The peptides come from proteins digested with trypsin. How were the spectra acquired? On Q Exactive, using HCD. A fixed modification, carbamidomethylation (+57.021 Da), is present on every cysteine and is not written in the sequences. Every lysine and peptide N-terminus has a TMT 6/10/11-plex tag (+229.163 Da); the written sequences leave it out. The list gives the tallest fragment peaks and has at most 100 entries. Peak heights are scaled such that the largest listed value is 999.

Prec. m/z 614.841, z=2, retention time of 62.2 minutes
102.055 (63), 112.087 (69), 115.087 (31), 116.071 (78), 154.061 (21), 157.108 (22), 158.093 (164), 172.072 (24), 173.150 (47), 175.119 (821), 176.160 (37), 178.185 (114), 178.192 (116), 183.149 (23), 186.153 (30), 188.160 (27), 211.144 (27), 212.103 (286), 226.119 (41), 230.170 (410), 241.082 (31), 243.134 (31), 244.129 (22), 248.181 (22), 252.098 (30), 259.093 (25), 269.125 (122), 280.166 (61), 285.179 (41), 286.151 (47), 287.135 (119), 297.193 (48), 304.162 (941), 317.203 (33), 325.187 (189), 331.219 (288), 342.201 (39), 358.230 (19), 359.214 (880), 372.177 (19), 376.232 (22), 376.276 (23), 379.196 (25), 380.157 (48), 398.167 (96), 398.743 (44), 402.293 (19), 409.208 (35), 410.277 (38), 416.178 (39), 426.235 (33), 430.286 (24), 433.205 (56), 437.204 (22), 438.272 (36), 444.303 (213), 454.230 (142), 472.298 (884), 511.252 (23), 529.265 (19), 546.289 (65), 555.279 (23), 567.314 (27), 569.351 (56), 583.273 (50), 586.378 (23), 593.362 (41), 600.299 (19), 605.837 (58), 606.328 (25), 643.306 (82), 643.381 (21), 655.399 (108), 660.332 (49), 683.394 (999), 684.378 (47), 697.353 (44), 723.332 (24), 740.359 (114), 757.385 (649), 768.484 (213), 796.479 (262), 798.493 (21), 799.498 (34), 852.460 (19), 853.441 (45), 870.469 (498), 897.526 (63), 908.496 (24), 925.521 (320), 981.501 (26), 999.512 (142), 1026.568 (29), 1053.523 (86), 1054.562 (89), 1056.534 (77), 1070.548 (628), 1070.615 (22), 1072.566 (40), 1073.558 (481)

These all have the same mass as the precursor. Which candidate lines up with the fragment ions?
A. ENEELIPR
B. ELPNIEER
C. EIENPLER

The answer is B.

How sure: 99%
Peak assignments:
y1	175.119
y2	304.162
y3	433.205
y4	546.289
y5	660.332
y6	757.385
y6++	379.196
y7	870.469
b1	359.214
b2	472.298
b3	569.351
b4	683.394
b5	796.479
b6	925.521
b7	1054.562
y1-H2O	157.108
y1-NH3	158.093
y2-H2O	286.151
y2-NH3	287.135
y3-NH3	416.178
y4-NH3	529.265
y5-NH3	643.306
y6-NH3	740.359
y7-H2O	852.460
y7-NH3	853.441
b6-NH3	908.496
a1	331.219
a2	444.303
a4	655.399
a5	768.484
a6	897.526
a7	1026.568
precursor-H2O++	605.837
precursor-NH3++	606.328
LP-CO internal	183.149
LP internal	211.144
PN internal	212.103
EE-H2O internal	241.082
IE internal	243.134
EE internal	259.093
LPN internal	325.187
IEE internal	372.177
LPNI internal	438.272
PNIE internal	454.230
PNIEE internal	583.273
Imm-E	102.055
Imm-R-NH3	112.087
whole tag	230.170